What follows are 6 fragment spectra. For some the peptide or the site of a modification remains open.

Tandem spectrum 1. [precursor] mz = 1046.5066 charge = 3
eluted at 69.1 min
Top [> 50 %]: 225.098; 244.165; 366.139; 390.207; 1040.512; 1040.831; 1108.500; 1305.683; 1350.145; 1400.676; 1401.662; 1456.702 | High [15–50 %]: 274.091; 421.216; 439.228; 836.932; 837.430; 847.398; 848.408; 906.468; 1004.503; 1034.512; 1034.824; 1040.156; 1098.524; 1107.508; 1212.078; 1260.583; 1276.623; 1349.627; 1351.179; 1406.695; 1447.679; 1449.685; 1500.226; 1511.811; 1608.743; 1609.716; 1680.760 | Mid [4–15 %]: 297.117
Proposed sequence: HSTIFENLAN(+0.98)KADRDQYELLC(+57.02)LDNTR, probability 70% / HSTIFENLANKADRDQ(+0.98)YELLC(+57.02)LDNTR, probability 5% / something unlisted, probability 25%
The peaks do not settle the modification site.
Observed mass: 3136.498 Da
Assignments for the leading candidate:
  225.098 b2
  390.207 y3
  421.216 b4-18
  439.228 b4
  848.408 y13^2
  1004.503 y8
  1040.512 precursor-18^3
  1040.831 precursor-17^3
  1098.524 y18^2
  1212.078 y20^2
  1260.583 b21^2
  1276.623 y21^2
  1350.145 y22^2
  1406.695 y23^2

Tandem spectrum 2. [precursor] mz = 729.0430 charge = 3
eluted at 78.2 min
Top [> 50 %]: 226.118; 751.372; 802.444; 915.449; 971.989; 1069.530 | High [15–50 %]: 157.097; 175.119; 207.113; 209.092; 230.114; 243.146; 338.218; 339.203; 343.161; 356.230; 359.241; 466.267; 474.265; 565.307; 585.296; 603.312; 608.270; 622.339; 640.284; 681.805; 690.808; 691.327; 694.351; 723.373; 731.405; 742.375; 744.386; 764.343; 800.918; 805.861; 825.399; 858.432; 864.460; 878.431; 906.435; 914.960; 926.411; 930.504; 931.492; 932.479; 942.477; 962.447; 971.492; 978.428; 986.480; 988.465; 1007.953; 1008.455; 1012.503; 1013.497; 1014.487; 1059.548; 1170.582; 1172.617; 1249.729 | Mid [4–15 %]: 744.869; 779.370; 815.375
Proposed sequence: NKLNDLEDALQ(+0.98)QAKEDLAR, probability 50% / NKLNDLEDALQQ(+0.98)AKEDLAR, probability 45%
The peaks do not settle the modification site.
From protein: Keratin, type II cytoskeletal 1 (KRT1, P04264)
Position in protein: 442-460
Observed mass: 2184.107 Da
Assignments for the leading candidate:
  175.119 y1
  226.118 b2-17
  243.146 b2
  338.218 b3-18
  339.203 b3-17
  343.161 int LND
  356.230 b3
  359.241 y3
  474.265 y4
  585.296 b5
  603.312 y5
  622.339 y11^2
  723.373 precursor-17^3
  731.405 y6
  800.918 y14^2
  802.444 y7
  858.432 y15^2
  906.435 y16-18^2
  915.449 y16^2
  930.504 y8
  971.989 y17^2
  1013.497 b9
  1059.548 y9
  1172.617 y10

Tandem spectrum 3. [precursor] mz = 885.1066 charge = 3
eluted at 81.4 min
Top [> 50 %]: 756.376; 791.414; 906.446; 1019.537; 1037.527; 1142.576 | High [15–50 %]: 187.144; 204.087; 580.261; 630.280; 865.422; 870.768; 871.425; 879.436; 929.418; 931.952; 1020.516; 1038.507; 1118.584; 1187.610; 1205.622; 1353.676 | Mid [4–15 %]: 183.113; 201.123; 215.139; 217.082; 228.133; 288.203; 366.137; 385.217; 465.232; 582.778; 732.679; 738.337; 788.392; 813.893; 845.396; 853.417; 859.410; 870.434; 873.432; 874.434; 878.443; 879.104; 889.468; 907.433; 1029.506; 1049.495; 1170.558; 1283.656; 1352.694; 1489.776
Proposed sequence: TILDDLRAEDHFSVIDFNQNIR plus a sodium ion in place of a proton (+21.982 Da), site not determined, probability 90%
From protein: Inter-alpha-trypsin inhibitor heavy chain H2 (ITIH2, P19823)
Position in protein: 335-356
Observed mass: 2652.298 Da
Assignments:
  187.144 a2
  215.139 b2
  228.133 int NI
  288.203 y2
  385.217 y3-17
  465.232 b4
  580.261 b5
  582.778 b10^2
  791.414 y6
  865.422 b15-18^2
  874.434 b15^2
  879.104 precursor-18^3
  879.436 precursor-17^3
  906.446 y7
  931.952 b16^2
  1019.537 y8
  1037.527 y17^2
  1118.584 y9
  1187.610 y10-18
  1205.622 y10
  1352.694 y11
  1489.776 y12

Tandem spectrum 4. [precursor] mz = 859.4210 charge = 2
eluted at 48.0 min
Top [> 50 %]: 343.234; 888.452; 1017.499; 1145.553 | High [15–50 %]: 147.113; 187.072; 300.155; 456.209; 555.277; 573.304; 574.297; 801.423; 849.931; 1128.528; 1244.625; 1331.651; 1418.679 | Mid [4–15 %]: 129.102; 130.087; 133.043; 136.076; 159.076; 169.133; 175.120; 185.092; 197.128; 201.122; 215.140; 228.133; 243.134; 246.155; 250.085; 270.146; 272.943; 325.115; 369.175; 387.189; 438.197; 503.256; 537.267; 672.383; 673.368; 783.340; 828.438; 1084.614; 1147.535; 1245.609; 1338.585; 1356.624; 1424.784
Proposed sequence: DALSSVQESQVAQQ(+0.98)AR, probability 55% / DALSSVQESQVAQ(+0.98)QAR, probability 40%
The peaks do not settle the modification site.
From protein: Apolipoprotein C-III (APOC3, P02656)
Position in protein: 45-60
Observed mass: 1716.827 Da
Assignments for the leading candidate:
  159.076 a2
  175.120 y1
  187.072 b2
  201.122 int LS
  228.133 int VQ
  246.155 y2
  300.155 b3
  369.175 b4-18
  387.189 b4
  456.209 b5-18
  503.256 y4
  555.277 b6-18
  574.297 y5
  673.368 y6
  801.423 y7
  888.452 y8
  1017.499 y9
  1128.528 y10-17
  1145.553 y10
  1244.625 y11
  1331.651 y12
  1418.679 y13

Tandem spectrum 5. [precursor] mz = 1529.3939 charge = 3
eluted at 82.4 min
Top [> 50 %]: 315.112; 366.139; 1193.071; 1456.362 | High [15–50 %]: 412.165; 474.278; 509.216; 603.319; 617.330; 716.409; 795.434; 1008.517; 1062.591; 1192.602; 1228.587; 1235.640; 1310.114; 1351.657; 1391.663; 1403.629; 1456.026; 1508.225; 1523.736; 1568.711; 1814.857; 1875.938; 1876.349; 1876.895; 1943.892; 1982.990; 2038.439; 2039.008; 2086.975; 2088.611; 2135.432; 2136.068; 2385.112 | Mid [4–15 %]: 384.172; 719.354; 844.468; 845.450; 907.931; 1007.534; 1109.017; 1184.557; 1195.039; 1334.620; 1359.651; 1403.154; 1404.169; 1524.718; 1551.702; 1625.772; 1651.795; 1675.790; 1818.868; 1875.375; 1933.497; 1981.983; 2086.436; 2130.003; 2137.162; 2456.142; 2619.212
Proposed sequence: LLTM(+15.99)AGIFDC(+57.02)W(+3.99)EPPEGGDVLYSYTIITVDSC(+57.02)KGLSDIHHR, probability 30% / something unlisted, probability 70%
Observed mass: 4585.160 Da
Assignments:
  603.319 b6
  716.409 b7
  1062.591 y9
  1508.225 y27-17^2
  1523.736 y13
  2130.003 y37^2
  2385.112 b21

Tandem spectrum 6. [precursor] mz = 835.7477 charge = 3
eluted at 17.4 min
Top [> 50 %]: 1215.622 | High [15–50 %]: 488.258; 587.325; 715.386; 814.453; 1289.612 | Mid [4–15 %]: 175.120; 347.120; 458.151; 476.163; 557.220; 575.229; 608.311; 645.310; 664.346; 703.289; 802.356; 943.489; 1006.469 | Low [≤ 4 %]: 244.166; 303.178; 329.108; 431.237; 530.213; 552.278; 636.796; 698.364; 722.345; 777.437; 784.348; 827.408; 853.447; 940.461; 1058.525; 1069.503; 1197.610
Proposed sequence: DKEHQQQQRQQQQQQQQQR, probability 30% / something unlisted, probability 70%
Observed mass: 2504.221 Da
Assignments:
  175.120 y1
  303.178 y2
  431.237 y3
  645.310 b10-17^2
  943.489 y7
  1058.525 y16-17^2
  1289.612 b10-17

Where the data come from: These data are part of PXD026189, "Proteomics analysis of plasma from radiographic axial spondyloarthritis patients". Source organism: Homo sapiens. Plasma proteomics of biologic-naive axial spondyloarthritis patients before and during treatment with the TNF inhibitor adalimumab, sampled at baseline, day 3-5, week 2 and week 14. Patients were classified as responders or non-responders by ASAS20 at week 14 to find markers of treatment effect and response. Cleavage enzyme: trypsin. Recorded on Q Exactive HF.